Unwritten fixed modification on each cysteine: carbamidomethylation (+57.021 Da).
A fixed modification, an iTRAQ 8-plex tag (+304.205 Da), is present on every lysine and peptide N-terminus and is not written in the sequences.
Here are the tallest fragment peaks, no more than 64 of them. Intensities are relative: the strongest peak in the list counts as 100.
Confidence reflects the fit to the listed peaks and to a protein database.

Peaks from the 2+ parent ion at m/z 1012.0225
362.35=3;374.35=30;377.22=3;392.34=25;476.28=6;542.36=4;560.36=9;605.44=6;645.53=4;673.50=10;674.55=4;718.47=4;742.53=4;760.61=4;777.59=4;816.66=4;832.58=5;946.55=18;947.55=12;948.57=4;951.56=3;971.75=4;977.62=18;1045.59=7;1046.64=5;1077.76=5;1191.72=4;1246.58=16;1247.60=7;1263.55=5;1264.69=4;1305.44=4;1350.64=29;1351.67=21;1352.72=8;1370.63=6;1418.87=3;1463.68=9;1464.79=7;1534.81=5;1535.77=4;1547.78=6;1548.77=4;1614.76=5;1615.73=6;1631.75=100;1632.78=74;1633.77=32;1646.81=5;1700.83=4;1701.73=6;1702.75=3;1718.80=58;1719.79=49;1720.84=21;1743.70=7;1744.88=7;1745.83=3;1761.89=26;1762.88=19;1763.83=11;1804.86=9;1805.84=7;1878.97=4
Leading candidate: SPAISW(+31.99)VNNLEVDSR (very likely)
Elemental formula: C80[13C]7H139N24[15N]O30
Theoretical neutral mass: 2022.0325 Da
Backbone bonds with an ion: 13 of 14
From protein: UDP-glucose:glycoprotein glucosyltransferase 1 (Uggt1, Q9JLA3)
Location: 455-469
Residues the ladder does not order: S14-R15
Peaks accounted for: 377.22 [y(3)]; 392.34 [b(1)]; 476.28 [y(4)]; 542.36 [b(3)-H2O]; 560.36 [b(3)]; 605.44 [y(5)]; 645.53 [a(4)]; 673.50 [b(4)]; 674.55 [b(4)+i]; 718.47 [y(6)]; 742.53 [b(5)-H2O]; 760.61 [b(5)]; 816.66 [y(14)^2]; 832.58 [y(7)]; 946.55 [y(8)]; 947.55 [y(8)+i]; 1045.59 [y(9)]; 1046.64 [y(9)+i]; 1077.76 [b(7)]; 1191.72 [b(8)]; 1246.58 [y(10)-NH3]; 1247.60 [y(10)-NH3+i]; 1263.55 [y(10)]; 1264.69 [y(10)+i]; 1350.64 [y(11)]; 1351.67 [y(11)+i]; 1418.87 [b(10)]; 1463.68 [y(12)]; 1464.79 [y(12)+i]; 1534.81 [y(13)]; 1535.77 [y(13)+i]; 1547.78 [b(11)]; 1548.77 [b(11)+i]; 1614.76 [y(14)-NH3]; 1615.73 [y(14)-NH3+i]; 1631.75 [y(14)]; 1632.78 [y(14)+i]; 1646.81 [b(12)]; 1761.89 [b(13)]; 1762.88 [b(13)+i]

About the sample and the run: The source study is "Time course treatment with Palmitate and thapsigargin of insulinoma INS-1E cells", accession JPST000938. The sample analysed here came from Rattus rattus. Recorded for this sample: material: INS-1E insulinoma cells; strain: INS-1E. Digestion enzyme: trypsin. The peptide ions were fragmented by CID; the mass spectrometer was LTQ Orbitrap Velos. Fragment m/z values are accurate only to about 0.5.